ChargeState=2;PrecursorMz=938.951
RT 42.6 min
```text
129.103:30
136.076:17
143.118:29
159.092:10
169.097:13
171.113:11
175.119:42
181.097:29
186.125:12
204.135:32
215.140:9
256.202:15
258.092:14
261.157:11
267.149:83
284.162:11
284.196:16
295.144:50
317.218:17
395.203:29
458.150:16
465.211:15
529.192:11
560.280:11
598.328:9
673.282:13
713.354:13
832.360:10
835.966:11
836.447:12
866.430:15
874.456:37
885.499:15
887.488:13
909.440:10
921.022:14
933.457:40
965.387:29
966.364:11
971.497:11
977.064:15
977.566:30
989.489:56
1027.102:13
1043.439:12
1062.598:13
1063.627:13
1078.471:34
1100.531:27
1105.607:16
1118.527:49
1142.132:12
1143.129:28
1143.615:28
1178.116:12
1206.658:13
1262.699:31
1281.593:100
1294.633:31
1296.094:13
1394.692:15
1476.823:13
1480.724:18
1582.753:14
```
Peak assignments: 204.135 -> y2 +GK, 317.218 -> y3 +L, 874.456 -> y7, 989.489 -> y8 +N[Deamidated], 1118.527 -> y9 +E, 1281.593 -> y10 +Y, 1394.692 -> y11 +L, 1582.753 -> y13 +ST, 295.144 -> b2 +FF, 129.103 -> y1-H2O, 186.125 -> y2-H2O, 1100.531 -> y9-H2O, 465.211 -> b4-H2O, 267.149 -> a2, 284.196 -> int(ILG), 136.076 -> immonium Y
Peptide call: FFSTLYEN[Deamidated]C[Carbamidomethyl]FHILGK
Reliability: firm, 99%
Molecular formula: C89H125N19O24S; Order not fixed by the main ion series: S3-T4, C9-I12, G14-K15

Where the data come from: The sample was prepared from Homo sapiens. Experimental condition: run type: fraction series; strain: MHCC97H; material: cells; health: hepatocellular carcinoma; method: Q Exactive, data-dependent LC-MS/MS; fraction: fraction 17. Precursors were fragmented using HCD.